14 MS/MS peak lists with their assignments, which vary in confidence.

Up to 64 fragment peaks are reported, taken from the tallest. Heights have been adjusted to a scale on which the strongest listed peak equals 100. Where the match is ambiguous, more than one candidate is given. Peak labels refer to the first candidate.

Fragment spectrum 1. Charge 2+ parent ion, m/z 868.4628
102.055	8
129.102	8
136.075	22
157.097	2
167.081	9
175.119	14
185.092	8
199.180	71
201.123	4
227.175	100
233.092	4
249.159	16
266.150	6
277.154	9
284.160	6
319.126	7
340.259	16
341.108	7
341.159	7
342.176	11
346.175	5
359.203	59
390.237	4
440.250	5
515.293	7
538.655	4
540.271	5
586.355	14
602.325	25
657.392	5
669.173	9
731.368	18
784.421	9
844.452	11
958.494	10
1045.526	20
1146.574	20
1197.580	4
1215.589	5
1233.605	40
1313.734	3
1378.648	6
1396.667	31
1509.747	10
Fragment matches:
mz,ion
175.12,y1
359.20,y3
515.29,y5
602.33,y6
731.37,y7
844.45,y8
958.49,y9
1045.53,y10
1146.57,y11
1233.61,y12
1396.67,y13
1509.75,y14
227.18,b2
340.26,b3
342.18,y3-NH3
1215.59,y12-H2O
1378.65,y13-H2O
199.18,a2
129.10,int(GV-CO)
157.10,int(GV)
167.08,int(PS-H2O)
185.09,int(PS)
249.16,int(IY-CO)
266.15,int(VPS-H2O)
277.15,int(IY)
284.16,int(VPS)
390.24,int(LIY)
102.06,imm E
136.08,imm Y
Top hit: LLIYSTSNLESGVPSR (confidence 0.75)

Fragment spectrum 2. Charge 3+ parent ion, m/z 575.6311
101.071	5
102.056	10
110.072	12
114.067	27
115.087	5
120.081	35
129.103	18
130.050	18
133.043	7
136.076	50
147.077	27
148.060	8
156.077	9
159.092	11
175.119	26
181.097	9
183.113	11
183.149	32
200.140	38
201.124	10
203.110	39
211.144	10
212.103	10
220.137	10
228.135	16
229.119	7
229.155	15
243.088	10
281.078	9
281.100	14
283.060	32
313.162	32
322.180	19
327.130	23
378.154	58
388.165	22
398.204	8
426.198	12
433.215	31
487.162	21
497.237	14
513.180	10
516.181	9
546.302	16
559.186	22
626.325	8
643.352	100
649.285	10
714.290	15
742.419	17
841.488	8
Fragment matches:
mz,ion
175.12,y1
433.22,y4
546.30,y5
643.35,y6
322.18,y6++
742.42,y7
841.49,y8
228.14,b2
388.17,b3
714.29,b6
626.33,y6-NH3
200.14,a2
327.13,int(PND)
426.20,int(PNDV)
487.16,int(C(+57.02)PND)
497.24,int(PNDVA)
133.04,imm C(cam)
Top hit: (+57.02)-GIC(+57.02)PNDVAVVPISGNR (confidence 0.75)

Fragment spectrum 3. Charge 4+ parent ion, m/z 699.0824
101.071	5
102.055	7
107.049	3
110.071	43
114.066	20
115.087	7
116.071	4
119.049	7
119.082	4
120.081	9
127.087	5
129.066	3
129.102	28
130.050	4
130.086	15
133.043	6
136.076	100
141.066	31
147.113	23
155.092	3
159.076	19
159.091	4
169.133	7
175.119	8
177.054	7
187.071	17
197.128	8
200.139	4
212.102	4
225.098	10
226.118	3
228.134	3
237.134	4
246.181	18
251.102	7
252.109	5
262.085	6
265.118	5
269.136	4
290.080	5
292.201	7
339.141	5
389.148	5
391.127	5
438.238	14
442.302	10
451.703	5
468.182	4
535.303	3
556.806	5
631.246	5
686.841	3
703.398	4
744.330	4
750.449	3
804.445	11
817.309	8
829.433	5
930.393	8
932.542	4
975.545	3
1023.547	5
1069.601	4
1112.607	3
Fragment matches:
mz,ion
147.11,y1
246.18,y2
442.30,y4
703.40,y7
804.45,y8
975.55,y9
1112.61,y10
556.81,y10++
187.07,b2
817.31,b7
930.39,b8
129.10,y1-H2O
130.09,y1-NH3
159.08,a2
169.13,int(PV-CO)
197.13,int(PV)
200.14,int(NL-CO)
225.10,int(SH)
228.13,int(NL)
237.13,int(VH)
252.11,int(HN)
262.09,int(TC(+57.02))
265.12,int(YT)
290.08,int(C(+57.02)E)
339.14,int(SHN)
389.15,int(C(+57.02)EV)
391.13,int(TC(+57.02)E)
468.18,int(ESHN)
102.06,imm E
110.07,imm H
133.04,imm C(cam)
136.08,imm Y
Top hit: ADYESHNLYTC(+57.02)EVVHK(+43.01)TSSSPVVK (confidence 0.25)

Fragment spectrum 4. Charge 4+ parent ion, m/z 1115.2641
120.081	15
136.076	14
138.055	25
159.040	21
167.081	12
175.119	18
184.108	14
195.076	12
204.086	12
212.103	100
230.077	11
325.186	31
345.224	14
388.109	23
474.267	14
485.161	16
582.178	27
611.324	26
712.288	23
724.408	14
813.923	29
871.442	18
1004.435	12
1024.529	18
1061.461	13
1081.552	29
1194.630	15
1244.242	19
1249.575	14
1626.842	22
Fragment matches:
mz,ion
175.12,y1
345.22,y3
474.27,y4
611.32,y5
724.41,y6
1024.53,y8
1081.55,y9
1194.63,y10
1626.84,y14
813.92,y14++
1249.58,y32+++
159.04,b1
388.11,b3
485.16,b4
712.29,b6
582.18,b5-NH3
184.11,int(NP-CO)
212.10,int(NP)
230.08,int(DN)
325.19,int(PNL)
120.08,imm F
136.08,imm Y
Top hit: (+43.01)-DDNPNLPPFQRPEAEAMC(+57.02)TSFQENPTSFLGHYLHEVAR (confidence 0.40)

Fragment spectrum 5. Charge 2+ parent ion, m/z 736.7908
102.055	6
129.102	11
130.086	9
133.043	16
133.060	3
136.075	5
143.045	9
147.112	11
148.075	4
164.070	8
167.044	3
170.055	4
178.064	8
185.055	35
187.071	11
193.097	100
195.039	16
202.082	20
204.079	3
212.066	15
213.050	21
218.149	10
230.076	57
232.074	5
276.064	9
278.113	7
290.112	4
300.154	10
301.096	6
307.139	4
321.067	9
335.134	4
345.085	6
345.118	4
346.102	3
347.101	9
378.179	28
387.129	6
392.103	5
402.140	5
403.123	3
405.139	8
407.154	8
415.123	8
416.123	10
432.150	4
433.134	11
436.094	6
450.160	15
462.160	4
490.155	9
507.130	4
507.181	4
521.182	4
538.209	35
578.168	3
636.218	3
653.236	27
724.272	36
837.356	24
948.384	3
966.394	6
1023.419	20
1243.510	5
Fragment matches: no assignments
Top hit: unknown

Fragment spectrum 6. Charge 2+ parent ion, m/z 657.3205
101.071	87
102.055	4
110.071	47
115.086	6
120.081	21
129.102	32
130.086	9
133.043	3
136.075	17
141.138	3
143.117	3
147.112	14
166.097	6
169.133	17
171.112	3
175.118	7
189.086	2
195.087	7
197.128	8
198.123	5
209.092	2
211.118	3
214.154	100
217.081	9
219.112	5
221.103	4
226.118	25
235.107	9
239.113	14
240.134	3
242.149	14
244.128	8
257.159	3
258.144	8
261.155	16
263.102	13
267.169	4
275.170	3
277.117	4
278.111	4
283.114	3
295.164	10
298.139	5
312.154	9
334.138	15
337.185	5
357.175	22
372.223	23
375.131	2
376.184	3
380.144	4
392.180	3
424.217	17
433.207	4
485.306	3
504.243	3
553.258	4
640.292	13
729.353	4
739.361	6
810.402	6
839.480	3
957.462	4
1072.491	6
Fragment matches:
mz,ion
147.11,y1
261.16,y2
424.22,y3
553.26,y4
640.29,y5
739.36,y6
810.40,y7
957.46,y8
1072.49,y9
242.15,b2
357.18,b3
504.24,b4
129.10,y1-H2O
130.09,y1-NH3
244.13,y2-NH3
101.07,a1
214.15,a2
143.12,int(AV-CO)
171.11,int(AV)
189.09,int(SE-CO)
217.08,int(SE)
219.11,int(FA)
235.11,int(DF-CO)
240.13,int(AVS-H2O)
258.14,int(AVS)
263.10,int(DF)
278.11,int(YN)
334.14,int(DFA)
376.18,int(LDF)
380.14,int(SEY)
433.21,int(DFAV)
102.06,imm E
120.08,imm F
136.08,imm Y
Top hit: (+57.02)-ALDFAVSEYNK (confidence 0.70)

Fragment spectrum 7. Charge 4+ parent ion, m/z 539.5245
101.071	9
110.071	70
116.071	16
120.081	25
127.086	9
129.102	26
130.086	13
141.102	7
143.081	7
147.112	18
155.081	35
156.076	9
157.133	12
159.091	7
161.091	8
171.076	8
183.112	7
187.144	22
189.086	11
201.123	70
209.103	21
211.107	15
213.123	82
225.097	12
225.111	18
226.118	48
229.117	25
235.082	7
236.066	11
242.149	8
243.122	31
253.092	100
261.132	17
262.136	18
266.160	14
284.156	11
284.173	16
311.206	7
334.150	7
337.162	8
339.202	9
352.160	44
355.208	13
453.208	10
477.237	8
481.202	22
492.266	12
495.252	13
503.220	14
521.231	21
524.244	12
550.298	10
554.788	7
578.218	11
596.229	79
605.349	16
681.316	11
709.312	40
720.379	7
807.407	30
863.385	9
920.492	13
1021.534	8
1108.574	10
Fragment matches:
mz,ion
147.11,y1
284.17,y2
355.21,y3
492.27,y4
605.35,y5
720.38,y6
807.41,y7
920.49,y8
1021.53,y9
1108.57,y10
554.79,y10++
253.09,b2
352.16,b3
481.20,b4
596.23,b5
709.31,b6
863.39,b8
129.10,y1-H2O
130.09,y1-NH3
266.16,y2-H2O
235.08,b2-H2O
334.15,b3-H2O
578.22,b5-H2O
225.10,a2
453.21,a4
681.32,a6
127.09,int(PG-CO)
155.08,int(PG)
161.09,int(ST-CO)
171.08,int(ST-H2O)
183.11,int(LS-H2O)
189.09,int(ST)
201.12,int(LS)
209.10,int(HA)
211.11,int(VE-H2O)
226.12,int(PGA)
229.12,int(VE)
242.15,int(GAL)
339.20,int(LPGA)
110.07,imm H
Top hit: DHVEDLPGALSTLSDLHAHK (confidence 0.99)

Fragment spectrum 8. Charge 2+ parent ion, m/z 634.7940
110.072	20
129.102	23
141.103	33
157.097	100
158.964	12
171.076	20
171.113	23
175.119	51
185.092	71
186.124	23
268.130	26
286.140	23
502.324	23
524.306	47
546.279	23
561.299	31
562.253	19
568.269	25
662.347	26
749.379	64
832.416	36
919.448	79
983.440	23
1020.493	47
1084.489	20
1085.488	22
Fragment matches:
mz,ion
175.12,y1
561.30,y5
662.35,y6
749.38,y7
983.44,y9
1084.49,y10
185.09,b2
286.14,b3
832.42,y8-CH4SO
919.45,y9-CH4SO
1020.49,y10-CH4SO
268.13,b3-H2O
157.10,a2
171.11,int(IG)
1085.49,y10 iso1
Top hit: SPTSM(+15.99)STSIGER (confidence 0.99)

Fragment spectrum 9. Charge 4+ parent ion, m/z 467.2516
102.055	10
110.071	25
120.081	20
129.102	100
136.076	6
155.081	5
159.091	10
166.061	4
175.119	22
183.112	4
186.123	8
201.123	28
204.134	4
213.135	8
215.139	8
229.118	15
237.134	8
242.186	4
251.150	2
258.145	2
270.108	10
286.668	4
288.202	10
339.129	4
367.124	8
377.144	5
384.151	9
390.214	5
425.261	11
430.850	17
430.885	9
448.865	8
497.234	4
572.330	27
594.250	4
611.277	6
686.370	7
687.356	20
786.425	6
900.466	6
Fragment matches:
mz,ion
175.12,y1
288.20,y2
425.26,y3
213.14,y3++
572.33,y4
286.67,y4++
687.36,y5
786.43,y6
900.47,y7
229.12,b2
201.12,a2
155.08,int(PG)
242.19,int(LK)
251.15,int(HL)
270.11,int(PGD)
384.15,int(PGDN)
497.23,int(PGDNL)
611.28,int(PGDNLN)
102.06,imm E
110.07,imm H
120.08,imm F
Top hit: VELKPGDNLNVN(+0.98)FHLR (confidence 0.98)

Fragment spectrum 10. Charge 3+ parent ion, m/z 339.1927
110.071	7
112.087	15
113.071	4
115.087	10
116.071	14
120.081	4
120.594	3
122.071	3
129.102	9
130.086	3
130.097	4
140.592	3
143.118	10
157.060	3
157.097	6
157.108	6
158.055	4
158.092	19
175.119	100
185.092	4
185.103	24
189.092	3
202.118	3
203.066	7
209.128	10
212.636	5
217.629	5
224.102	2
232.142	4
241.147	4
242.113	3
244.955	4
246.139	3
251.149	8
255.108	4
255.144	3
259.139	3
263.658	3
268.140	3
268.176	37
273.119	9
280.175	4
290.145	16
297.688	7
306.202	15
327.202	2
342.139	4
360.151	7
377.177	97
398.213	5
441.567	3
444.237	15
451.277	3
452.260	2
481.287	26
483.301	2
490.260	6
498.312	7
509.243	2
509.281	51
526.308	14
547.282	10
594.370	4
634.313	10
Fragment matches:
mz,ion
175.12,y1
290.15,y2
377.18,y3
189.09,y3++
490.26,y4
547.28,y5
634.31,y6
444.24,y8++
526.31,b5
263.66,b5++
157.11,y1-H2O
158.09,y1-NH3
273.12,y2-NH3
360.15,y3-NH3
268.18,b2-NH3
451.28,b4-H2O
452.26,b4-NH3
509.28,b5-NH3
255.14,b5-NH3++
498.31,a5
157.10,int(PS-CO)
185.09,int(PS)
203.07,int(SD)
224.10,int(PSG-H2O)
242.11,int(PSG)
398.21,int(RPSG)
112.09,imm R-NH3
Top hit: KRPSGISDR (confidence 0.99)

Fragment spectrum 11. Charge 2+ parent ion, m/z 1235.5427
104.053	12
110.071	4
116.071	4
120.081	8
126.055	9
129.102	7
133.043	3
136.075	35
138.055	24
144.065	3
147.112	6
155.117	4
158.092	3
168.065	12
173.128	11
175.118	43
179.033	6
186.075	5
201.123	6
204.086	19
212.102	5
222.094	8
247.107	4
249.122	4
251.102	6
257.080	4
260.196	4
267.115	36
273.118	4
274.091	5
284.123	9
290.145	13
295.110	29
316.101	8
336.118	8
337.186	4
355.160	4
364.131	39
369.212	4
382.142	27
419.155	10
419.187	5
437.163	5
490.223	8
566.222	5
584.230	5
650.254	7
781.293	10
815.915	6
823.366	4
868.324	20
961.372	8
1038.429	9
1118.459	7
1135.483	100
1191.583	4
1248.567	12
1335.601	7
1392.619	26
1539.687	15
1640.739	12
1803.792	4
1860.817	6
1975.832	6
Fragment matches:
mz,ion
175.12,y1
290.15,y2
419.19,y3
490.22,y4
650.25,y5
781.29,y6
868.32,y7
1038.43,y9
1248.57,y11
1392.62,y13
1539.69,y14
1640.74,y15
1803.79,y16
1860.82,y17
1975.83,y18
295.11,b2
382.14,b3
158.09,y1-NH3
273.12,y2-NH3
364.13,b3-H2O
267.12,a2
173.13,int(SI-CO)
201.12,int(SI)
249.12,int(TF)
251.10,int(YS)
336.12,int(N(+0.98)GY)
437.16,int(N(+0.98)GYT)
104.05,imm M
120.08,imm F
133.04,imm C(cam)
136.08,imm Y
Top hit: MYSIN(+0.98)GYTFGSLPGLSMC(+57.02)AEDR (confidence 0.90); else MYSINGYTFGSLPGLSMC(+57.02)AEDR selected as M+1 (confidence 0.10)

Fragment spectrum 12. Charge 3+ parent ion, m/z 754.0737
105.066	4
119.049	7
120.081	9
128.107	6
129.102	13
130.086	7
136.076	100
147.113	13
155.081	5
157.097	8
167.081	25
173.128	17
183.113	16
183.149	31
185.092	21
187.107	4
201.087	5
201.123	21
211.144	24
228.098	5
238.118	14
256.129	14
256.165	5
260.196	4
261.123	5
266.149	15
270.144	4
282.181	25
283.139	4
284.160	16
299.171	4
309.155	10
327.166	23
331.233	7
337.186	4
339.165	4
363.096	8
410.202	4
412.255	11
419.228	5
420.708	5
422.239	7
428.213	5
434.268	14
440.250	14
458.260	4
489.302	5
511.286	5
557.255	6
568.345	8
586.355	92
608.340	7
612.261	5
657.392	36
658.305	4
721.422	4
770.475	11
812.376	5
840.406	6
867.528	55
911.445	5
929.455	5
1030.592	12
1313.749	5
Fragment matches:
mz,ion
147.11,y1
260.20,y2
331.23,y3
489.30,y5
586.36,y6
657.39,y7
770.48,y8
867.53,y9
434.27,y9++
1030.59,y10
1313.75,y13
201.12,b2
129.10,y1-H2O
130.09,y1-NH3
568.35,y6-H2O
183.11,b2-H2O
282.18,b3-H2O
929.46,b10-H2O
173.13,a2
155.08,int(PG)
157.10,int(PS-CO)
167.08,int(PS-H2O)
183.15,int(PL-CO)
185.09,int(PS)
187.11,int(VS)
201.09,int(AE)
211.14,int(PL)
238.12,int(APS-H2O)
256.13,int(APS)
261.12,int(YP)
266.15,int(PSV-H2O)
270.14,int(TAP)
284.16,int(PSV)
327.17,int(APGT)
440.25,int(PGTAL)
136.08,imm Y
Top hit: VTVSSAETTAPSVYPLAPGTALK (confidence 0.95)

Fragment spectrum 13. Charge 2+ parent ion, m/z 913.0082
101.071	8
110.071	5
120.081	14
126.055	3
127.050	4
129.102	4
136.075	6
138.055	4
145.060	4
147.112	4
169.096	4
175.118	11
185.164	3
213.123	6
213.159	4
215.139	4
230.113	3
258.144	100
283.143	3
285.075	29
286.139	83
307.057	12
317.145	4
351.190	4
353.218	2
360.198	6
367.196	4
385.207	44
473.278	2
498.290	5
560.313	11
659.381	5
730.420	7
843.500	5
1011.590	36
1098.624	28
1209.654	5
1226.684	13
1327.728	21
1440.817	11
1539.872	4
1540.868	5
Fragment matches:
mz,ion
175.12,y1
360.20,y3
473.28,y4
560.31,y5
659.38,y6
730.42,y7
843.50,y8
1011.59,y10
1098.62,y11
1226.68,y12
1327.73,y13
1440.82,y14
1539.87,y15
286.14,b2
385.21,b3
498.29,b4
1209.65,y12-NH3
367.20,b3-H2O
145.06,a1
258.14,a2
169.10,int(PA)
185.16,int(IV-CO)
213.16,int(IV)
215.14,int(LT)
230.11,int(TQ)
317.15,int(TQS)
353.22,int(PALA)
101.07,imm Q
1540.87,y15 iso1
Top hit: (+57.02)-DIVLTQSPALAVSLGQR (confidence 0.60); else D(+57.02)IVLTQSPALAVSLGQR (confidence 0.10)

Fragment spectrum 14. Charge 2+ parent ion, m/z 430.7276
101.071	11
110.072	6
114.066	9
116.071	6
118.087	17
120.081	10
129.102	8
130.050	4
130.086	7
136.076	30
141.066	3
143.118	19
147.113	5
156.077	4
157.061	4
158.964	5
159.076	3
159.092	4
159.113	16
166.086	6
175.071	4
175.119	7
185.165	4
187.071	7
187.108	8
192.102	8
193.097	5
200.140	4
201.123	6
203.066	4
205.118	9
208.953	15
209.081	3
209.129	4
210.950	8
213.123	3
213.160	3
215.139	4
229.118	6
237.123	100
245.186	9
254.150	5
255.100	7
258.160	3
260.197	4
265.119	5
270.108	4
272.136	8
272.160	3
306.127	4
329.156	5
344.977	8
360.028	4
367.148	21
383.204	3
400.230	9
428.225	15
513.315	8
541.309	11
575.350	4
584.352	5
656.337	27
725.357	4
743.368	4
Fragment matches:
mz,ion
118.09,y1
205.12,y2
272.14,b2
329.16,b3
428.23,b4
541.31,b5
656.34,b6
743.37,b7
187.11,y2-H2O
725.36,b7-H2O
400.23,a4
513.32,a5
Top hit: RDGVLDSV (confidence 0.99)

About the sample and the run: In terms of species, the sample is from Rattus norvegicus. The proteins were cleaved with trypsin.